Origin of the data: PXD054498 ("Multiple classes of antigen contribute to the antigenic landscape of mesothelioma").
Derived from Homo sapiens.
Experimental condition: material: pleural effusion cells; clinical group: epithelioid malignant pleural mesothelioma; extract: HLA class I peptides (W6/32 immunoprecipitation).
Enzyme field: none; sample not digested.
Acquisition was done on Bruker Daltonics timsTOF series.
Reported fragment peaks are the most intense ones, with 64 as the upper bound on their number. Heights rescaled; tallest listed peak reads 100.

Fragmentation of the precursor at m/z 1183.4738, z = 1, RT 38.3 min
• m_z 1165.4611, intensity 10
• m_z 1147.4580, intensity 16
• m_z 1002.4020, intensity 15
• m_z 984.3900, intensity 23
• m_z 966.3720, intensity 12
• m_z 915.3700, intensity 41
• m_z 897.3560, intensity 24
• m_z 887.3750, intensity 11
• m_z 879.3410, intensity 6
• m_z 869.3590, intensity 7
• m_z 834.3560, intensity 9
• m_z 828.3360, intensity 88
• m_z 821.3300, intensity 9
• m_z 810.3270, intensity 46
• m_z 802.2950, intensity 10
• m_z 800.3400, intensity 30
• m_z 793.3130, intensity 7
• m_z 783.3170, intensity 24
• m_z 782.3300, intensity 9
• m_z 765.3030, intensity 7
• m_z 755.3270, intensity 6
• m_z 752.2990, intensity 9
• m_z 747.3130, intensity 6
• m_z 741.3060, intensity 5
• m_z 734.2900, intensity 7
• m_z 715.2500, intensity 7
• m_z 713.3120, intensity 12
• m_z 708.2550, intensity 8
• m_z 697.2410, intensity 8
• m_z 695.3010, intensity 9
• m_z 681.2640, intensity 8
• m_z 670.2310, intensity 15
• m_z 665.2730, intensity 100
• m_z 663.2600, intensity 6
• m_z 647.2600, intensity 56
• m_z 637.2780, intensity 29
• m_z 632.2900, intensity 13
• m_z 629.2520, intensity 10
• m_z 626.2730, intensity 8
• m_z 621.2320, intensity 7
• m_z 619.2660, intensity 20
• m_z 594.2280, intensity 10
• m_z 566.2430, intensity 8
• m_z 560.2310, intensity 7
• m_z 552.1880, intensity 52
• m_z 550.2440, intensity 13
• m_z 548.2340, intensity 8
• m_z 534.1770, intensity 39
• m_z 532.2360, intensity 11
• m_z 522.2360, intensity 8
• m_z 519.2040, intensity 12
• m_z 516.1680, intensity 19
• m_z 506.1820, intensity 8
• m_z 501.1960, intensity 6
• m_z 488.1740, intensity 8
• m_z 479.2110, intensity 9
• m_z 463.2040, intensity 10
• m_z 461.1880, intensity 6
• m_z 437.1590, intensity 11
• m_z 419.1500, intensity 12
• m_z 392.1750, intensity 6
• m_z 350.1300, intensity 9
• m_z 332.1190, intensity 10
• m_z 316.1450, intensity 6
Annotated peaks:
519.2040 → y4
632.2900 → y5 +L
747.3130 → y6 +D
834.3560 → y7 +S
350.1300 → b3 +DSF
437.1590 → b4 +S
552.1880 → b5 +D
665.2730 → b6 +L
828.3360 → b7 +Y
915.3700 → b8 +S
1002.4020 → b9 +S
501.1960 → y4-H2O
534.1770 → b5-H2O
647.2600 → b6-H2O
810.3270 → b7-H2O
897.3560 → b8-H2O
984.3900 → b9-H2O
637.2780 → a6
800.3400 → a7
887.3750 → a8
1165.4611 → p-H2O
316.1450 → int SDL
392.1750 → int DLY
479.2110 → int SDLY
Possible peptides:
  DSFSDLYSSY, probability 99%
Modified residues: none | Formula: C53H70N10O21 | Calculated monoisotopic mass: 1182.4717 Da | Matched intensity: 62% | Residues the ladder does not order: D1-F3